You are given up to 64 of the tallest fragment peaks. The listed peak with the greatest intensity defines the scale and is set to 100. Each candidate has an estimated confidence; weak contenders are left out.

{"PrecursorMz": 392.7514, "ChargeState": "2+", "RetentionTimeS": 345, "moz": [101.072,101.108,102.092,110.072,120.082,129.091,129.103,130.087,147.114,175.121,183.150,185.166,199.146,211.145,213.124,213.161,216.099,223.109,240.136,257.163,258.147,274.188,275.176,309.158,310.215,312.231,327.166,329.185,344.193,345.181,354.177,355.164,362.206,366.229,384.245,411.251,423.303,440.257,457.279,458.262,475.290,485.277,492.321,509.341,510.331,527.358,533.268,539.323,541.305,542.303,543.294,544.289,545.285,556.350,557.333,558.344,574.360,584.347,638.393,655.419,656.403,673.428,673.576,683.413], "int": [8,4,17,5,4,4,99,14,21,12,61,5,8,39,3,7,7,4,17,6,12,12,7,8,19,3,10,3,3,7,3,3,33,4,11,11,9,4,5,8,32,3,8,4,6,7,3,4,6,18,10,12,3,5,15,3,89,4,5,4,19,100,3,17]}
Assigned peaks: no assignments
Likeliest peptide: unknown
Measured neutral mass: 783.488 Da

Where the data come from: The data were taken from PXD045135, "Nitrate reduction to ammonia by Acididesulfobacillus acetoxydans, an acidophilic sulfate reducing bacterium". The sample comes from Acididesulfobacillus acetoxydans. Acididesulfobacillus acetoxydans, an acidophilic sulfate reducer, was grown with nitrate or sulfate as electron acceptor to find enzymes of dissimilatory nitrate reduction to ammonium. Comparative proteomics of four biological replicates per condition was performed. Experimental condition: strain: DSM 29876; material: cells; medium: anoxic basal medium with glycerol and yeast extract; time: mid-exponential phase; treatment: sulfate as electron acceptor (20 mM sulfate). Proteins were proteolysed with trypsin. Which instrument and fragmentation? Orbitrap Exploris 480 and HCD.